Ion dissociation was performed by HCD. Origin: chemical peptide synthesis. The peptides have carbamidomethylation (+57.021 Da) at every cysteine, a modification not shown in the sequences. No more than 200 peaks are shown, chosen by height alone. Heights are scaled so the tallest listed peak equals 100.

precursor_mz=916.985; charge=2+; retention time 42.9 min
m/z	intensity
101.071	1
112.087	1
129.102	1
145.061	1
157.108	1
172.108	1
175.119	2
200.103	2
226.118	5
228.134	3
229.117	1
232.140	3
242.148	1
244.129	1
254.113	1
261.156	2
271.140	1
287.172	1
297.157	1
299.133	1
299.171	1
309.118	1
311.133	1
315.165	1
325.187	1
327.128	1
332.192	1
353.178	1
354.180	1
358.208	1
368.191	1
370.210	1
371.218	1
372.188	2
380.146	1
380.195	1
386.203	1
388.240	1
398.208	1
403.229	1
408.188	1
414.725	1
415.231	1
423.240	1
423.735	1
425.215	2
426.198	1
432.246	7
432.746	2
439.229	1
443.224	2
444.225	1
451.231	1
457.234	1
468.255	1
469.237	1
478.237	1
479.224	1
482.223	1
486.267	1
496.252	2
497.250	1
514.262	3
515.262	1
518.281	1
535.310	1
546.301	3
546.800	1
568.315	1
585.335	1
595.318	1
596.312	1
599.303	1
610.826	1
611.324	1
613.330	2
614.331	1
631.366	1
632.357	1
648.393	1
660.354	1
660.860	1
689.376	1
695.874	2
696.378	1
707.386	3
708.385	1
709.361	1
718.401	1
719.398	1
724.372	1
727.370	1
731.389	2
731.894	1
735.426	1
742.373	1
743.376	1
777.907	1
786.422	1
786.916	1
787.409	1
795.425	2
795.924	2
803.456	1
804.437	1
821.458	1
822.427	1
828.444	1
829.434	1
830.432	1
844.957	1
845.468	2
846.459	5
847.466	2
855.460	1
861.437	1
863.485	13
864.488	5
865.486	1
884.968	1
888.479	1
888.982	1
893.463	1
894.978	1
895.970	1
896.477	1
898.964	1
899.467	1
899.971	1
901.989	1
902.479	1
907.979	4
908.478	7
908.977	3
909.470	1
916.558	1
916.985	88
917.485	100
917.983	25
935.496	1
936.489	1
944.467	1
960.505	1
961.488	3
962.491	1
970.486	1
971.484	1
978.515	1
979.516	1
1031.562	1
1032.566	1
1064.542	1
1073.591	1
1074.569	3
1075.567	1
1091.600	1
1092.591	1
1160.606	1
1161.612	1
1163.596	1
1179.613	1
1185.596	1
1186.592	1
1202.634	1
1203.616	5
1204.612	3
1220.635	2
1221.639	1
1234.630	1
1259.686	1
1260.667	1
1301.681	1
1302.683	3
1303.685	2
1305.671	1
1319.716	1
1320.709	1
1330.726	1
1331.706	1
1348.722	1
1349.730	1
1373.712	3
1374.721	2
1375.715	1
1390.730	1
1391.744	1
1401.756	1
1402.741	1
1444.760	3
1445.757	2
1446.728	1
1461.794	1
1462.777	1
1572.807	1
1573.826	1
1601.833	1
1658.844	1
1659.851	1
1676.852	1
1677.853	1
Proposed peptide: GSVQAAVELDQSLFRGR
Confidence: confident, 99%
Mods: none | Calculated monoisotopic mass: 1831.9541 Da | Matched intensity: 84% | Bonds covered: 16 of 16 | Precursor neutral mass: 1831.955 Da | Order not shown by the fragments: none
Interpreted peaks:
  175.12 y1
  232.14 y2
  388.24 y3
  535.31 y4
  648.39 y5
  735.43 y6
  863.49 y7
  978.52 y8
  1091.60 y9
  546.30 y9 2+
  1220.64 y10
  610.83 y10 2+
  1319.72 y11
  660.35 y11 2+
  1390.73 y12
  695.87 y12 2+
  1461.79 y13
  731.39 y13 2+
  795.43 y14 2+
  844.96 y15 2+
  888.48 y16 2+
  145.06 b2
  244.13 b3
  372.19 b4
  443.22 b5
  514.26 b6
  613.33 b7
  742.37 b8
  855.46 b9
  970.49 b10
  1601.83 b15
  1658.84 b16
  157.11 y1-H2O
  371.22 y3-NH3
  518.28 y4-NH3
  631.37 y5-NH3
  718.40 y6-NH3
  845.47 y7-H2O
  846.46 y7-NH3
  960.51 y8-H2O
  961.49 y8-NH3
  1073.59 y9-H2O
  1074.57 y9-NH3
  1202.63 y10-H2O
  1203.62 y10-NH3
  1301.68 y11-H2O
  1302.68 y11-NH3
  1373.71 y12-NH3
  1444.76 y13-NH3
  1572.81 y14-NH3
  786.42 y14-H2O 2+
  786.92 y14-NH3 2+
  226.12 b3-H2O
  425.22 b5-H2O
  426.20 b5-NH3
  496.25 b6-H2O
  595.32 b7-H2O
  415.23 a5
  486.27 a6
  585.34 a7
  1573.83 a15
  907.98 prec-H2O 2+
  908.48 prec-NH3 2+
  916.99 prec 2+
  172.11 internal-QA-CO
  200.10 internal-QA
  228.13 internal-VQ
  229.12 internal-VE
  242.15 internal-AAV
  271.14 internal-QAA
  297.16 internal-SVQ-H2O
  299.17 internal-VQA
  315.17 internal-SVQ
  370.21 internal-VQAA
  386.20 internal-SVQA
  101.07 immonium Q
  112.09 immonium R-NH3
  444.23 b5 iso1
  515.26 b6 iso1
  546.80 y9 2+ iso1
  611.32 y10 2+ iso1
  614.33 b7 iso1
  660.86 y11 2+ iso1
  696.38 y12 2+ iso1
  719.40 y6-NH3 iso1
  731.89 y13 2+ iso1
  743.38 b8 iso1
  795.92 y14 2+ iso1
  847.47 y7-NH3 iso1
  864.49 y7 iso1
  865.49 y7 iso2
  888.98 y16 2+ iso1
  908.98 prec-NH3 2+ iso1
  917.49 prec 2+ iso1
  917.98 prec 2+ iso2
  962.49 y8-NH3 iso1
  971.48 b10 iso1
  979.52 y8 iso1
  1075.57 y9-NH3 iso1
  1204.61 y10-NH3 iso1
  1221.64 y10 iso1
  1303.69 y11-NH3 iso1
  1320.71 y11 iso1
  1374.72 y12-NH3 iso1
  1375.72 y12-NH3 iso2
  1391.74 y12 iso1
  1445.76 y13-NH3 iso1
  1659.85 b16 iso1